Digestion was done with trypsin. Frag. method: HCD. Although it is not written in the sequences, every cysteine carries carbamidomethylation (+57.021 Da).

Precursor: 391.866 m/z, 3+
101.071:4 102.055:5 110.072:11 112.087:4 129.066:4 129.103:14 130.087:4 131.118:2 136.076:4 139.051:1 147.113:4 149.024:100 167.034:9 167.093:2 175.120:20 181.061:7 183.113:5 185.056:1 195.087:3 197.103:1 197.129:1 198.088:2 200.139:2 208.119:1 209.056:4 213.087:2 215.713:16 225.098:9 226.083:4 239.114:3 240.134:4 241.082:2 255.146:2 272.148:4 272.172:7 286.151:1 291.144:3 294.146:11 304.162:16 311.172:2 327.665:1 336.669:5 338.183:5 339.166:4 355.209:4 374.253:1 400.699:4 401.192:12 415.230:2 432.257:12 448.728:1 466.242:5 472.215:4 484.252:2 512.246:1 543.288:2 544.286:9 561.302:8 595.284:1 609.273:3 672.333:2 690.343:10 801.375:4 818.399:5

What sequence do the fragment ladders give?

The precursor is at m/z 391.866, its charge is 3+, and its neutral mass is 1172.576 Da.

y series, reading in from the C-terminus, initial value water plus a proton (19.018):
y1 175.120: +156.102 = R
y2 304.162: +129.042 = E
y3 432.257: +128.095 = K
y4 561.302: +129.045 = E
y5 690.343: +129.041 = E
y6 818.399: +128.056 = Q
Beyond the last y ion, up to the whole peptide (MH+): 355.18 = an unassigned stretch

Sequence with mass gaps: <355.18>QEEKER.

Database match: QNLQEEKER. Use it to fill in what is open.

- QNL: calculated 355.186, observed 355.18
Peptide mass: 1172.579 Da (calculated).

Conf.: 99%
Assigned peaks: 101.07 = a1, 102.06 = E immonium, 112.09 = R-NH3 immonium, 175.12 = y1, 208.12 = y3-NH3^2+, 225.10 = b2-H2O, 226.08 = b2-NH3, 272.15 = y4-H2O^2+, 286.15 = y2-H2O, 304.16 = y2, 336.67 = y5-H2O^2+, 338.18 = b3-H2O, 339.17 = b3-NH3, 400.70 = y6-H2O^2+, 401.19 = y6-NH3^2+, 415.23 = y3-NH3, 432.26 = y3, 466.24 = y7^2+, 484.25 = b4, 543.29 = y4-H2O, 561.30 = y4, 595.28 = b5-H2O, 672.33 = y5-H2O, 690.34 = y5, 801.38 = y6-NH3, 818.40 = y6